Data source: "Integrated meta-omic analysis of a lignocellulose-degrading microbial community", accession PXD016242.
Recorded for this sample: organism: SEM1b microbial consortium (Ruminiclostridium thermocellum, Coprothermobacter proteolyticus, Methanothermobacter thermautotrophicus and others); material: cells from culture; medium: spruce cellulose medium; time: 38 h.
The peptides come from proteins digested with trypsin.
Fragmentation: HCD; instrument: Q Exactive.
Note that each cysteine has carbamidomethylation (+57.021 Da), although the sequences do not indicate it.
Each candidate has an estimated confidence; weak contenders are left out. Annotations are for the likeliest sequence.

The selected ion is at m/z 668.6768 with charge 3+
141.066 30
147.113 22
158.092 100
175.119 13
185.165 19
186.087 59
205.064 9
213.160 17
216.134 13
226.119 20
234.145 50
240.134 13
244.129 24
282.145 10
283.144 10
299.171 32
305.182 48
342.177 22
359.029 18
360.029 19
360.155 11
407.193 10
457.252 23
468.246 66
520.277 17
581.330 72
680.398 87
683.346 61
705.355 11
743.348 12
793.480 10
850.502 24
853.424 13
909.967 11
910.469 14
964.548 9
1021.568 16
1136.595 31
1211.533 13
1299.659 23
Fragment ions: {"y(1) +K": 147.113, "y(2) +S": 234.145, "y(3) +A": 305.182, "y(4) +Y": 468.246, "y(5) +L": 581.330, "y(6) +V": 680.398, "y(7) +L": 793.480, "y(8) +G": 850.502, "y(9) +N": 964.548, "y(10) +G": 1021.568, "y(11) +N(deam)": 1136.595, "y(12) +Y": 1299.659, "y(15)^2 +DKY": 853.424, "y(16)^2 +L": 909.967, "b(2) +NA": 186.087, "b(3) +L": 299.171, "b(6) +DKY": 705.355, "b(11)": 1211.533, "y(2)-H2O": 216.134, "b(3)-NH3": 282.145, "a(2)": 158.092, "LV-CO internal": 185.165, "LV internal": 213.160, "DK internal": 244.129, "GNGL internal": 342.177, "DKY internal": 407.193, "LDKY internal": 520.277, "y(16)^2+i": 910.469}
Assignment: NALDKYYN(deam)GNGLVLYASK (almost certain)
Mods: deamidation on N8
Chemical formula: C91H138N22O29
Monoisotopic mass: 2003.0000 Da
Matched intensity: 78%
Bond coverage: 14 of 17
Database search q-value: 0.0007
Protein: Diaminopimelate decarboxylase (lysA, A3DD89)
Taxon: Acetivibrio thermocellus
Neutral mass: 2003.009 Da
Order taken from the database: N1-A2, D4-Y6